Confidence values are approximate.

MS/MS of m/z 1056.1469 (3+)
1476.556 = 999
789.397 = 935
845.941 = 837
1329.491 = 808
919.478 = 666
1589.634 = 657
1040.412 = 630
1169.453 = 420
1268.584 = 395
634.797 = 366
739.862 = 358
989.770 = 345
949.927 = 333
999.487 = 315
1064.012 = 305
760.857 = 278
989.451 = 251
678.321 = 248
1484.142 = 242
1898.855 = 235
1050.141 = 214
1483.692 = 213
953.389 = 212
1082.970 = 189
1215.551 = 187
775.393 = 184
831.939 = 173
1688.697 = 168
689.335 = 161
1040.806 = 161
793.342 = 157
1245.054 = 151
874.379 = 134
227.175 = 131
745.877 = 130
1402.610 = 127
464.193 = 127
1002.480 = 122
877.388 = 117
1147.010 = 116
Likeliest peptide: TVYC[Carbamidomethyl]NVHKHEPLVLFC[Carbamidomethyl]ESC[Carbamidomethyl]DTLT[Formyl]C[Carbamidomethyl]R (0.80); alternatively TVYC[Carbamidomethyl]NVHKHEPLVLFC[Carbamidomethyl]ESC[Carbamidomethyl]DT[Formyl]LTC[Carbamidomethyl]R (0.05)
These differ only in where the modification sits.
From protein: Transcription intermediary factor 1-beta (TRIM28, Q13263)
Residues: 206-230
Organism: Homo sapiens
Ions assigned (first sequence):
y3	464.193
b10++	634.797
y5	678.321
b12++	739.862
b13++	789.397
y6	793.342
b14++	845.941
b7	874.379
b15++	919.478
y15++	949.927
y7	953.389
b16++	999.487
b8	1002.480
y8	1040.412
prec-H2O+++	1050.141
b17++	1064.012
y17++	1082.970
y18++	1147.010
y9	1169.453
y19++	1215.551
b20++	1245.054
b10	1268.584
y10	1329.491
y11	1476.556
y12	1589.634
y13	1688.697
y15	1898.855

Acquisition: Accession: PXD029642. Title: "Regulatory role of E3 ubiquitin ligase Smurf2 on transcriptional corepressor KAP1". The sample under study is from Homo sapiens. The sample: strain: HEK293T; material: cells; genotype: FLAG-KAP1 overexpression. Peptides were produced with trypsin as the protease. Instrument: Q Exactive (fragmentation by HCD).